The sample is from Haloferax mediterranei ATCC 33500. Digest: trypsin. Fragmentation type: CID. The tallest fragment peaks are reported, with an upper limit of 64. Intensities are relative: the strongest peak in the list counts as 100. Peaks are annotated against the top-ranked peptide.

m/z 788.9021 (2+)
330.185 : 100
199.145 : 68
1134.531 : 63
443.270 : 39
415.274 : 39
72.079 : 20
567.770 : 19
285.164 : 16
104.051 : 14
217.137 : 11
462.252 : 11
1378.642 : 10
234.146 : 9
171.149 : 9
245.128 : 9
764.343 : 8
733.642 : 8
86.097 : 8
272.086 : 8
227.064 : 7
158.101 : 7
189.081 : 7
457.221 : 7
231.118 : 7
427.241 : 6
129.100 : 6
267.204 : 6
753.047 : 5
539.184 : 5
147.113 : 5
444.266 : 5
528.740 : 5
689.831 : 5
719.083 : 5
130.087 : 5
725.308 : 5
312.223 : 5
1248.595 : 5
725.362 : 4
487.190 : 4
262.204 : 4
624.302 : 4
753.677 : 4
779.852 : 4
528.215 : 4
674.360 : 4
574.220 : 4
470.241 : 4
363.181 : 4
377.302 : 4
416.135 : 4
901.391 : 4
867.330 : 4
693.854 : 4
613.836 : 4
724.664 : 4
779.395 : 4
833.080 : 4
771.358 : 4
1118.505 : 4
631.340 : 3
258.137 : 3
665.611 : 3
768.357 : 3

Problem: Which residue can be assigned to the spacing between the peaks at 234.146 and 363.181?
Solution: The match is glutamate (E): gap 129.035, residue mass 129.043.

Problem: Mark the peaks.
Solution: 72.08 is immonium V; 86.10 is immonium L/I; 104.05 is immonium M; 129.10 is y1-H2O; 130.09 is y1-NH3; 147.11 is y1; 171.15 is a2; 199.15 is b2; 231.12 is internal VM; 234.15 is y2; 330.19 is b3; 363.18 is y3; 415.27 is a4; 443.27 is b4; 462.25 is y4; 567.77 is y10 2+; 574.22 is internal PEEMS; 624.30 is y11 2+; 631.34 is y6-NH3; 689.83 is y12 2+; 779.40 is y7; 1134.53 is y10; 1378.64 is y12

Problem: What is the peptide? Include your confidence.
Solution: VVMIPEEMSVVESK
Estimated confidence: 0.99
Competing matches: none close

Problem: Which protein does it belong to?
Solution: Arsenic ABC transporter ATPase (arsA, I3R2E6), residues 297 to 310.

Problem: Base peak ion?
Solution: m/z 330.185: b3, the first 3 residues (VVM), charge 1+.